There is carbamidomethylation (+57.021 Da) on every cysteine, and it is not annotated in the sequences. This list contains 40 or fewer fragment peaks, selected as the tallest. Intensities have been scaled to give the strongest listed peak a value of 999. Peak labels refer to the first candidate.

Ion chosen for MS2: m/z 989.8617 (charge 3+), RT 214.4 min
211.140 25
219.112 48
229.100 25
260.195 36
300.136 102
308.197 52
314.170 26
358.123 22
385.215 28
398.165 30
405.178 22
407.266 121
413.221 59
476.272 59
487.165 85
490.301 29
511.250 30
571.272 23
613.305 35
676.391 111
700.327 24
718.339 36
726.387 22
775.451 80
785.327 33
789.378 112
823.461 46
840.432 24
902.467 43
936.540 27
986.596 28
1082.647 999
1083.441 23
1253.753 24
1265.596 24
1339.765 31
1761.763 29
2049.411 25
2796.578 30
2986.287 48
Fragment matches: b2 = 219.11 | PM internal = 229.10 | y2 = 260.20 | PMA internal = 300.14 | LPP internal = 308.20 | ALE internal = 314.17 | b4 = 405.18 | PPIV internal = 407.27 | AIPM internal = 413.22 | y4 = 476.27 | PMALAE internal = 613.31 | y6 = 676.39 | b7-H2O = 700.33 | b7 = 718.34 | y7 = 775.45 | b8 = 789.38 | b9 = 902.47 | y10 = 1082.65 | y13 = 1339.77
Match: AFADALEAIPMALAENSGLPPIVTVSELK
Probability: 0.90
Chemical formula: C134H219N31O42S
Calculated monoisotopic mass: 2966.5675 Da
Share of listed intensity explained: 76%
From protein: T-complex protein 1 subunit epsilon (G4VF75)
Position in protein: 455-483
Organism: Schistosoma mansoni

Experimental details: Species sampled: Schistosoma mansoni. The protein sample was treated with trypsin for digestion.